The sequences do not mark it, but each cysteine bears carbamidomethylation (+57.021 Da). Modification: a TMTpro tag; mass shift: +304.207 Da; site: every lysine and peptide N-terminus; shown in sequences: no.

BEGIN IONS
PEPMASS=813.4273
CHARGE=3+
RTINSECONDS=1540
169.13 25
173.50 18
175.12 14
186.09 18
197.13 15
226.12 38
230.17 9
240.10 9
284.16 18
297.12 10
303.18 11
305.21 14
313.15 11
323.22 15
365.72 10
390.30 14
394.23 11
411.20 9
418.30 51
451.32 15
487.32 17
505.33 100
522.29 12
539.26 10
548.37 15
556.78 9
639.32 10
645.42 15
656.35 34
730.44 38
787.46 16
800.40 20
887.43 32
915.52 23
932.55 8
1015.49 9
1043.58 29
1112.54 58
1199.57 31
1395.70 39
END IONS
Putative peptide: LSPQGQQPVSPQSGSPQQQR
How sure: 0.99
Modifications: only the fixed ones
Elemental formula: C96[13C]7H169N31[15N]2O35
Monoisotopic mass: 2437.2634 Da
Error: -1.4 ppm
Explained intensity: 83%
Bond coverage: 14 of 19
Protein match: Synapsin-3 (Syn3, O70441)
Position in protein: 460-479
Protein's organism: Rattus norvegicus
Measured neutral mass: 2437.260 Da
Peak identities: int PV-28 at 169.13 | y1 at 175.12 | int QG at 186.09 | int PV at 197.13 | int PQ at 226.12 | int PVS at 284.16 | y2 at 303.18 | cleaved tag at 305.21 | int SPQ at 313.15 | a1 at 390.30 | int PQGQ at 411.20 | b1 at 418.30 | b2-18 at 487.32 | b2 at 505.33 | int PQGQQ at 539.26 | y10^2 at 556.78 | y5-17 at 639.32 | y5 at 656.35 | b4 at 730.44 | b5 at 787.46 | y7 at 800.40 | y8 at 887.43 | b6 at 915.52 | y9 at 1015.49 | b7 at 1043.58 | y10 at 1112.54 | y11 at 1199.57 | y13 at 1395.70

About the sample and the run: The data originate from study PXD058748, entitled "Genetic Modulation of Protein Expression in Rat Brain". Organism: Rattus norvegicus. Sample details: material: whole brain. Protease: trypsin. Tandem mass spectra were obtained on Orbitrap Fusion by means of HCD fragmentation.